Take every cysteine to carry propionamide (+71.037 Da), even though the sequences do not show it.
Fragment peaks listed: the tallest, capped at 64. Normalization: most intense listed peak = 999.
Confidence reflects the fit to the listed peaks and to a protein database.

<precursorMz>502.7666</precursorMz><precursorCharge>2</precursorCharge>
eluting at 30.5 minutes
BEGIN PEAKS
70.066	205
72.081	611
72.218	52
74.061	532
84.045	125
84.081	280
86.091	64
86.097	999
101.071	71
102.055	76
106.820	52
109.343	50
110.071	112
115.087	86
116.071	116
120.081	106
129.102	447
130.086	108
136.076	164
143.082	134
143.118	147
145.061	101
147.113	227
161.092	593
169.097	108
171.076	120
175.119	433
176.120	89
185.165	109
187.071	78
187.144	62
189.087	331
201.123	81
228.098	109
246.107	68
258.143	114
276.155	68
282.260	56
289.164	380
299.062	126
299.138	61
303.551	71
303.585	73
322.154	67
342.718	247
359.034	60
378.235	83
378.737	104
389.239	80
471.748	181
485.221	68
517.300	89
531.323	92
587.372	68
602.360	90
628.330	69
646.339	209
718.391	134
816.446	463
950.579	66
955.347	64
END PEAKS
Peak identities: 147.113 -> y1, 276.155 -> y2, 389.239 -> y3, 517.300 -> y4, 646.339 -> y5, 816.446 -> y7, 189.087 -> b2, 246.107 -> b3, 129.102 -> y1-18, 130.086 -> y1-17, 258.143 -> y2-18, 628.330 -> y5-18, 171.076 -> b2-18, 228.098 -> b3-18, 74.061 -> a1, 161.092 -> a2, 145.061 -> internal-SG, 84.045 -> E-18 immonium, 84.081 -> K-17 immonium, 86.097 -> L/I immonium, 101.071 -> Q immonium, 102.055 -> E immonium
Best match: TSGLEQLEK
Chance of being right: 99%
Not ruled out: none in contention
Elemental formula: C42H73N11O17 | Error: +0.1 ppm | Intensity explained: 52% | Bonds covered: 7 of 8 | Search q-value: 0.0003 | Residues whose order the peaks leave open: T1-S2

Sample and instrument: The material is from Bos taurus. The sample: strain: German Holstein; material: kidney cortex and medulla; medium: total mixed ration, 15% crude protein. Proteolytic enzyme: trypsin. The peptides were measured on Q Exactive HF.